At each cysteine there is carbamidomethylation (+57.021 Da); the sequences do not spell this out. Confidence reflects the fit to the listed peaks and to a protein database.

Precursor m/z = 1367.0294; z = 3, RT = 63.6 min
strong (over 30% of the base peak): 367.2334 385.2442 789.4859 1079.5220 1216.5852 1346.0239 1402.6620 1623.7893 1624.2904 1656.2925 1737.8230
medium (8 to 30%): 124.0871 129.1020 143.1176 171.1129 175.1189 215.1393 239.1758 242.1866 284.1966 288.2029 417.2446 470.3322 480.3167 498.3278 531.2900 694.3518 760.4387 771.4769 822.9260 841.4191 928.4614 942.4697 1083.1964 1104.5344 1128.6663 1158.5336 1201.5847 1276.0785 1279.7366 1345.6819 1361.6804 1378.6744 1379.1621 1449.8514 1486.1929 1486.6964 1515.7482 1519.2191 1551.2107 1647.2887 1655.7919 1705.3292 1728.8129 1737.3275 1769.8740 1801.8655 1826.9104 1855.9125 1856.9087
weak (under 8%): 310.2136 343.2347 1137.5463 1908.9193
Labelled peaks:
175.12 → y1 +R
288.20 → y2 +L
417.24 → y3 +E
531.29 → y4 +N
694.35 → y5 +Y
841.42 → y6 +F
942.47 → y7 +T
1079.52 → y8 +H
1216.59 → y9 +H
1402.66 → y10 +W
1515.75 → y11 +I
1276.08 → y19 2+
1486.19 → y23 2+
1655.79 → y26 2+ +PIE
1737.33 → y27 2+ +Y
171.11 → b2 +GI
284.20 → b3 +L
385.24 → b4 +T
498.33 → b5 +L
789.49 → b7 +KY
1128.67 → b10 +PIE
1855.91 → y14-CH4SO
1623.79 → y26-CH4SO 2+
1647.29 → y26-NH3 2+
1705.33 → y27-CH4SO 2+
1728.81 → y27-NH3 2+
367.23 → b4-H2O
480.32 → b5-H2O
771.48 → b7-H2O
143.12 → a2
470.33 → a5
1345.68 → prec-CH4SO 3+
215.14 → int LT
242.19 → int LK
343.23 → int TLK
1346.02 → prec-CH4SO 3+ 13C
1486.70 → y23 2+ 13C
1624.29 → y26-CH4SO 2+ 13C
1656.29 → y26 2+ 13C
1856.91 → y14-CH4SO 13C
Putative peptide: GILTLKYPIEHGIITNWDDM(ox)EKIWHHTFYNELR - 99%
Modified residues: oxidation on M20 | Molecular formula: C190H280N48O52S | Theoretical neutral mass: 4098.0462 Da | Matched intensity: 76% | Backbone bonds with an ion: 19 of 32 | Measured neutral mass: 4098.066 Da | Order not shown by the fragments: G1-I2, P8-E10, H11-I14, T15-K22

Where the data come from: Sample origin: Homo sapiens. Experimental condition: clinical group: histologically normal; time: adult; material: natural killer cells; extract: basic reversed-phase peptide fractionation; method: basic reversed-phase fractionation, LTQ Orbitrap Elite; fraction: 03. Digestion protease: trypsin. Frag. method: HCD.